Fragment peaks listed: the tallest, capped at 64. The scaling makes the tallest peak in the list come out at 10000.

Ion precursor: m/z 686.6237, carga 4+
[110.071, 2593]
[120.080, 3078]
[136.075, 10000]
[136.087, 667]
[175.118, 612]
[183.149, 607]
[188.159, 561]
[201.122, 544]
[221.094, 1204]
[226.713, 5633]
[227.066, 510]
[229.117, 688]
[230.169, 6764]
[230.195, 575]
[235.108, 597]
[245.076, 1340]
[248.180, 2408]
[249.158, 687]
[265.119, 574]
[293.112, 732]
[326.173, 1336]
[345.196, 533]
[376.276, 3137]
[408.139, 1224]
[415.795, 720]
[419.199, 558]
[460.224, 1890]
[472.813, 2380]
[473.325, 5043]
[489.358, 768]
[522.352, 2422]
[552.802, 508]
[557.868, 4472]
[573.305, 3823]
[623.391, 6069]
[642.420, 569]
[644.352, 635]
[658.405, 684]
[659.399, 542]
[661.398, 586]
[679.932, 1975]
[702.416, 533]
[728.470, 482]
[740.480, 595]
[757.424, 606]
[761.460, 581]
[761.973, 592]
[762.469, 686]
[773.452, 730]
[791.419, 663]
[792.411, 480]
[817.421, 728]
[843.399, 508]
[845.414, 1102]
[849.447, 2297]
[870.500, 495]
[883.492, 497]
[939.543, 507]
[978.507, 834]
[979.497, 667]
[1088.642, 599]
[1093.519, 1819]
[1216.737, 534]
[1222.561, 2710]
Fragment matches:
y1 +K(tmt) 376.276
y2 +P 473.325
y3^2 +K(tmt) 415.795
y4^2 +N 472.813
y5^2 +V 522.352
y6^2 +A 557.868
y7^2 +M 623.391
y8^2 +L 679.932
y9^2 +Y 761.460
y11^2 +DE 883.492
b1 +(tmt)-D 345.196
b2 +D 460.224
b3 +I 573.305
b5 +LY 849.447
b6 +E 978.507
b7 +D 1093.519
b8 +E 1222.561
internal DI-CO 201.122
internal ED-H2O 227.066
internal DI 229.117
internal ED 245.076
internal YE-CO 265.119
internal YE 293.112
internal YED 408.139
internal AVNK(tmt) 642.420
imm(Y) 136.075
cleaved tag 230.169
y9^2 13C 761.973
y9^2 13C2 762.469
b6 13C 979.497
ID: (tmt)-DDILYEDEYLMAVNK(tmt)PK(tmt)
ID confidence: high
PTMs: a TMT 6/10/11-plex tag on the N-terminus, a TMT 6/10/11-plex tag on K15 and a TMT 6/10/11-plex tag on K17 | Formula: C116[13C]12H202N23[15N]3O37S | Error: -3.7 ppm | Share of listed intensity explained: 66% | Backbone bonds with an ion: 15 of 16 | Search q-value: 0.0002 | Order not fixed by the main ion series: L4-Y5

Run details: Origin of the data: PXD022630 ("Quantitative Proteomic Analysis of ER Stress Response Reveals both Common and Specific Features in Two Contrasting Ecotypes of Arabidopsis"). This sample is of Arabidopsis thaliana origin. The study compares the proteome response to endoplasmic reticulum stress, induced by tunicamycin, in seedlings of two Arabidopsis ecotypes (Col and Ler) differing in stress sensitivity, with a bzip28 bzip60 double mutant in the Col background as a further control. Untreated and treated seedlings were analysed in three biological replicates using TMT isobaric labelling, so each run holds a mix of conditions. Experimental condition: material: whole seedlings. Proteins were digested with trypsin. The spectra come from Q Exactive, and fragmentation was by HCD.